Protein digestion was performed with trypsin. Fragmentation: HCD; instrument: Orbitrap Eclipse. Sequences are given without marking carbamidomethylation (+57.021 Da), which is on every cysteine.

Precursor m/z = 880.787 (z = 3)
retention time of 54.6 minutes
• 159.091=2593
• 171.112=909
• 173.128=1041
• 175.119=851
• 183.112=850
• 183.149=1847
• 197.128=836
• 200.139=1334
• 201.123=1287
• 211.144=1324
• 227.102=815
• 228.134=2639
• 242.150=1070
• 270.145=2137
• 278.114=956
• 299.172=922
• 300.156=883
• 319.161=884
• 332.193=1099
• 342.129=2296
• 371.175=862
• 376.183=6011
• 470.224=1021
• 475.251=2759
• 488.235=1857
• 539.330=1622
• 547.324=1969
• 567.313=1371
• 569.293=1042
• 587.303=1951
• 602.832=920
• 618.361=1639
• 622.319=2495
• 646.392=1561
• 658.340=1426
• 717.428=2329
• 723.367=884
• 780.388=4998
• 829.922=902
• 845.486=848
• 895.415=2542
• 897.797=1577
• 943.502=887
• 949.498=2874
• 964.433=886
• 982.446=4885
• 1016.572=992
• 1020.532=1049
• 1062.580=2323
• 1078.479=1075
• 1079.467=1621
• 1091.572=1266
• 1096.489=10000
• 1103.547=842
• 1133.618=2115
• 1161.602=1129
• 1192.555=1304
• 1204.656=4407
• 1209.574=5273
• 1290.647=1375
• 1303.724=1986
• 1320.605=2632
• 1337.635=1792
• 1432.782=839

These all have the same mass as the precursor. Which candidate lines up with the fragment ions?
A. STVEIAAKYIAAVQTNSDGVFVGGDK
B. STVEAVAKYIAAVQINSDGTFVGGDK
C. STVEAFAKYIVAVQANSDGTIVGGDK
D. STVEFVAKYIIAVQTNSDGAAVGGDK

B, namely STVEAVAKYIAAVQINSDGTFVGGDK. Counting the matched b and y ions gives 6 for A, 22 for B, 5 for C and 4 for D.

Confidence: 99%
Peak assignments: [(171.112, "int AV"), (173.128, "int TV-CO"), (183.112, "int TV-H2O"), (200.139, "int AK"), (201.123, "int TV"), (228.134, "int VQ"), (242.150, "int QI"), (270.145, "b3-H2O"), (299.172, "int AVQ"), (300.156, "int VEA"), (319.161, "y3"), (376.183, "y4"), (470.224, "b5-H2O"), (475.251, "y5"), (488.235, "b5"), (567.313, "b11^2"), (569.293, "b6-H2O"), (587.303, "b6"), (602.832, "b12^2"), (622.319, "y6"), (658.340, "b7"), (723.367, "y7"), (780.388, "y8"), (895.415, "y9"), (949.498, "b9"), (964.433, "y10-H2O"), (982.446, "y10"), (1062.580, "b10"), (1078.479, "y11-H2O"), (1079.467, "y11-NH3"), (1096.489, "y11"), (1133.618, "b11"), (1161.602, "b23^2"), (1192.555, "y12-NH3"), (1204.656, "b12"), (1209.574, "y12"), (1303.724, "b13"), (1320.605, "y13-NH3"), (1337.635, "y13")]